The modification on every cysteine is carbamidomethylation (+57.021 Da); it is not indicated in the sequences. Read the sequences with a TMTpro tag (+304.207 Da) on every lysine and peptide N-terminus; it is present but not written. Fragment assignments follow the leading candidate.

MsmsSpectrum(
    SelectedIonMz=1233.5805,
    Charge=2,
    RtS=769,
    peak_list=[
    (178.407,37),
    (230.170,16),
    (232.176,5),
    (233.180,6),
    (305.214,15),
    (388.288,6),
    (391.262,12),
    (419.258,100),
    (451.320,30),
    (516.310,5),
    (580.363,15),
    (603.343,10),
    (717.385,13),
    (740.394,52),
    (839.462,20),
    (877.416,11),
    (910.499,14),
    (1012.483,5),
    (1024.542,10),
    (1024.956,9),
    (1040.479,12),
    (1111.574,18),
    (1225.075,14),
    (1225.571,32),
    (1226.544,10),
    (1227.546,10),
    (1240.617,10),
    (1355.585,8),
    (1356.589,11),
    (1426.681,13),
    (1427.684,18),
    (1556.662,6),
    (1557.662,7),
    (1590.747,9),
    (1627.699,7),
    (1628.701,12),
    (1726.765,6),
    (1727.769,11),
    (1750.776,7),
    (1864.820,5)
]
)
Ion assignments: 305.21 cleaved tag | 391.26 a1+ | 419.26 b1+ | 451.32 y1+ | 516.31 b2+ | 580.36 y2+ | 603.34 b3+ | 717.39 b4+ | 740.39 y3+ | 839.46 y4+ | 877.42 b5+ | 910.50 y5+ | 1012.48 a6+ | 1024.54 y6+ | 1040.48 b6+ | 1111.57 y7+ | 1225.08 p-NH3++ | 1225.57 p-NH3++ isotope | 1226.54 b8+ | 1227.55 b8+ isotope | 1240.62 y8+ | 1355.59 b9+ | 1356.59 b9+ isotope | 1426.68 y10+ | 1427.68 y10+ isotope | 1556.66 b11+ | 1557.66 b11+ isotope | 1627.70 b12+ | 1628.70 b12+ isotope | 1726.77 b13+ | 1727.77 b13+ isotope
Top hit: NPSNCYGEESNAVCEK [firm, 99%]
Chemical formula: C89[13C]14H162N24[15N]4O37S2; Monoisotopic mass: 2465.1448 Da; Precursor mass error: +0.7 ppm; Organism: Bos taurus; Precursor neutral mass: 2465.146 Da

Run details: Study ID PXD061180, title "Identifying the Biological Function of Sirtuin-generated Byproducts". Sample origin: Homo sapiens. Recorded for this sample: strain: HCT116; material: cell lysate; extract: soluble fraction after 48-58 °C heat gradient; multiplexed treatments: water control, O-acetyl-ADP-ribose, ADP-ribose, nicotinamide, NAD, AMP (1 mM each). Proteolysis was carried out with trypsin. Peptides were fragmented with HCD and the spectra were recorded on Orbitrap Fusion Lumos.